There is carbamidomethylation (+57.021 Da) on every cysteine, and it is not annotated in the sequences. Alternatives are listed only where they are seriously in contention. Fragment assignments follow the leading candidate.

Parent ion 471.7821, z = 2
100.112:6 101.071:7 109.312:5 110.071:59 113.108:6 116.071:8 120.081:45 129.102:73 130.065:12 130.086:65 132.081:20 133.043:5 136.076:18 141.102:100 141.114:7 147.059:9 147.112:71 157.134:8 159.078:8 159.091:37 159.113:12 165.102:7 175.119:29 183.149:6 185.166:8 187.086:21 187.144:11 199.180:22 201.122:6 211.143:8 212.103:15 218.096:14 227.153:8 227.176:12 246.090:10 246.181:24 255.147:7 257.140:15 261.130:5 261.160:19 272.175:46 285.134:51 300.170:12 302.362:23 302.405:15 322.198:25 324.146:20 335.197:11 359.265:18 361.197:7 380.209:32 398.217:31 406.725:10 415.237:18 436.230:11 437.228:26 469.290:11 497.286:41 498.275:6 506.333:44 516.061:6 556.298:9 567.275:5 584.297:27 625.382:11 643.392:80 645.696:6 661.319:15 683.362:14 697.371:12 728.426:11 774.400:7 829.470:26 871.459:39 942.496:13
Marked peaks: 147.11 (y1 +K); 246.18 (y2 +V); 359.27 (y3 +L); 506.33 (y4 +F); 643.39 (y5 +H); 322.20 (y5 2+); 829.47 (y6 +W); 415.24 (y6 2+); 300.17 (b2 +LW); 437.23 (b3 +H); 584.30 (b4 +F); 129.10 (y1-H2O); 130.09 (y1-NH3); 406.73 (y6-NH3 2+); 272.18 (a2); 556.30 (a4); 257.14 (internal-HF-CO); 261.16 (internal-FL); 285.13 (internal-HF); 324.15 (internal-WH); 398.22 (internal-HFL); 497.29 (internal-HFLV); 110.07 (Imm-H); 120.08 (Imm-F); 159.09 (Imm-W)
Peptide: LWHFLVK
Probability correct: 99%
Modified residues: none | Theoretical neutral mass: 941.5487 Da | Bond coverage: 6 of 6

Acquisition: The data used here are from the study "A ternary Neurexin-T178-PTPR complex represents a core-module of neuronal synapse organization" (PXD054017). Species in the dataset: Mus musculus and Rattus norvegicus. The sample: material: brain membrane fraction; treatment: none (input membranes); method: Q Exactive HF-X, HCD top25. Cleavage enzyme: trypsin. Dissociation method: HCD.